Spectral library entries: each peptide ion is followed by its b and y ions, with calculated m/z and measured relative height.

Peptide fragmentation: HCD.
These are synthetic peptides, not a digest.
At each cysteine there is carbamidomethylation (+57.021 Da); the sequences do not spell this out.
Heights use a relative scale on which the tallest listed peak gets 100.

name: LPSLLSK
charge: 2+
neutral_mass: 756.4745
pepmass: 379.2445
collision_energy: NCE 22
mz: [147.113,211.144,234.145,274.176,298.176,322.703,347.229,411.260,460.313,524.344,547.345,611.376,644.398]
rel_int: [1,6,2,1,2,100,2,2,2,1,24,1,58]
label: ["y1","b2","y2","y5^2+","b3","y6^2+","y3","b4","y4","b5","y5","b6","y6"]

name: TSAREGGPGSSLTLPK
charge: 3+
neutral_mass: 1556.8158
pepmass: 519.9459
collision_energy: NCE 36
mz: [147.113,189.087,244.166,357.250,378.685,407.196,416.225,450.263,458.297,545.268,550.770,571.381,601.294,602.289,649.857,658.413,659.311,685.375,728.891,745.445,802.467,813.385,899.520,900.417,987.449,1100.533,1142.605]
rel_int: [13,8,100,10,1,1,4,6,12,2,2,7,1,5,1,10,65,8,11,8,18,11,1,2,4,4,1]
label: ["y1","b2","y2","y3","b8^2+","b9^2+","b4","y9^2+","y4","b5","b12^2+","y5","b13^2+","b6","y13^2+","y6","b7","y14^2+","y15^2+","y7","y8","b9","y9","b10","b11","b12","y12"]

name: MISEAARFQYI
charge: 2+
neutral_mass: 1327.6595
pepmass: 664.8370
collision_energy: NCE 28
mz: [132.102,245.132,295.165,332.164,380.195,423.224,461.206,517.758,532.244,570.292,599.290,603.281,726.393,759.382,797.430,868.468,906.450,997.510,1034.509,1084.542,1197.626]
rel_int: [3,26,18,5,1,1,2,3,1,1,2,1,7,7,15,20,5,12,27,100,9]
label: ["y1","b2","y2","b3","b7^2+","y3","b4","b9^2+","b5","y4","b10^2+","b6","y5","b7","y6","y7","b8","y8","b9","y9","y10"]

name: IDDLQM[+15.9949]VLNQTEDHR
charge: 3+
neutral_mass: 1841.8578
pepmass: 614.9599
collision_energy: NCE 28
mz: [175.119,229.118,312.178,329.151,344.145,427.205,450.202,457.229,506.744,556.247,585.288,629.796,657.295,693.825,732.323,750.367,785.354,807.881,831.392,865.394,899.397,1012.481,1111.549,1258.584]
rel_int: [9,31,36,1,41,8,7,6,10,13,7,23,25,27,10,17,15,65,12,100,39,32,11,6]
label: ["y1","b2","y2","y5^2+","b3","y3","y7^2+","b4","y8^2+","y4","b5","y10^2+","y5","y11^2+","b6","y12^2+","y6","y13^2+","b7","y14^2+","y7","y8","y9","y10"]

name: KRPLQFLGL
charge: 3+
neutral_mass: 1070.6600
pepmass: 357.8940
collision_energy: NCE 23
mz: [132.102,189.123,285.203,312.203,385.737,442.279,470.790,623.399,770.467]
rel_int: [100,79,6,23,92,31,89,28,32]
label: ["y1","y2","b2","b5^2+","b6^2+","b7^2+","b8^2+","b5","b6"]

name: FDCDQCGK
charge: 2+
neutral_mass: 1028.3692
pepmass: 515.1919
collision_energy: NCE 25
mz: [263.103,364.165,384.144,441.658,492.223,607.250,767.281,882.308]
rel_int: [61,13,33,16,11,31,100,75]
label: ["b2","y3","y6^2+","y7^2+","y4","y5","y6","y7"]

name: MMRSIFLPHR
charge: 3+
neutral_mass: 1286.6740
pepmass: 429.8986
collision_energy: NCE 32
mz: [156.593,175.119,205.119,253.614,261.661,263.088,310.156,312.178,383.691,409.231,419.189,440.233,506.221,513.304,522.315,578.824,619.305,669.383,766.374,869.499,879.458]
rel_int: [2,57,19,1,1,1,1,15,1,100,4,1,8,2,10,8,25,5,35,1,3]
label: ["y2^2+","y1","y3^2+","b4^2+","y4^2+","b2","b5^2+","y2","b6^2+","y3","b3","b7^2+","b4","y8^2+","y4","y9^2+","b5","y5","b6","y7","b7"]

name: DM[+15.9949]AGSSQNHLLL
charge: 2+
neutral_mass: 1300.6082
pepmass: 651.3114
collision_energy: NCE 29
mz: [132.102,245.186,263.070,334.107,358.270,391.128,472.680,478.160,495.329,529.222,585.764,609.372,737.430,807.294,824.462,911.495,944.353,968.516,1039.553,1057.437,1170.521]
rel_int: [6,13,100,28,1,8,12,4,6,11,4,5,3,1,11,10,4,25,34,5,1]
label: ["y1","y2","b2","b3","y3","b4","b9^2+","b5","y4","b10^2+","b11^2+","y5","y6","b8","y7","y8","b9","y9","y10","b10","b11"]

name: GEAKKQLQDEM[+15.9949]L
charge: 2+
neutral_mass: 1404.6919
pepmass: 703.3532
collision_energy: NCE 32
mz: [132.102,187.071,258.108,279.137,386.203,408.180,442.253,499.767,514.298,523.207,564.288,574.803,610.321,637.806,642.357,651.265,755.441,764.349,883.500,892.408,998.527,1020.503,1127.569,1148.598,1219.635]
rel_int: [6,57,15,100,9,20,10,51,27,18,40,8,36,47,53,18,54,14,49,5,50,28,45,7,7]
label: ["y1","b2","b3","y2","b4","y3","b8^2+","b9^2+","b5","y4","b10^2+","y9^2+","y10^2+","b11^2+","b6","y5","b7","y6","b8","y7","b9","y8","b10","y9","y10"]

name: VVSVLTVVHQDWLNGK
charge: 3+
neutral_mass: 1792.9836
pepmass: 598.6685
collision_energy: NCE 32
mz: [147.113,199.144,204.134,286.176,318.177,431.261,499.246,548.780,599.376,617.341,648.838,705.380,732.367,754.915,798.431,847.965,860.426,997.485,1096.553,1195.622,1296.670,1409.754]
rel_int: [14,72,27,16,34,10,24,17,38,21,37,58,14,14,100,10,21,47,34,13,14,5]
label: ["y1","b2","y2","b3","y3","y4","y8^2+","y9^2+","b6","y5","y11^2+","y12^2+","y6","y13^2+","y14^2+","y15^2+","y7","y8","y9","y10","y11","y12"]

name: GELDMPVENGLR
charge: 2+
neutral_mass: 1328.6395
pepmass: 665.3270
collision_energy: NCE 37
mz: [175.119,187.071,288.203,300.155,345.224,392.719,415.182,458.239,459.267,546.223,588.310,687.378,784.431,915.472,1030.499,1143.583]
rel_int: [8,28,1,7,3,8,7,1,14,1,11,9,100,21,19,3]
label: ["y1","b2","y2","b3","y3","y7^2+","b4","y8^2+","y4","b5","y5","y6","y7","y8","y9","y10"]

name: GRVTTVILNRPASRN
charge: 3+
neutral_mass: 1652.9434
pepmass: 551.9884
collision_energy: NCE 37
mz: [133.061,214.130,258.150,272.646,307.685,313.198,350.696,376.194,407.718,414.246,447.231,464.260,515.294,520.802,544.284,555.841,570.336,614.362,620.860,639.886,671.383,720.918,727.446,840.530,954.573]
rel_int: [18,14,2,5,4,2,4,3,4,3,8,3,28,10,69,29,20,100,24,8,48,39,52,9,5]
label: ["y1","b2","b5^2+","y5^2+","b6^2+","b3","y6^2+","y3","y7^2+","b4","y4","y8^2+","b5","y9^2+","y5","b10^2+","y10^2+","b6","y11^2+","b12^2+","y12^2+","y13^2+","b7","b8","b9"]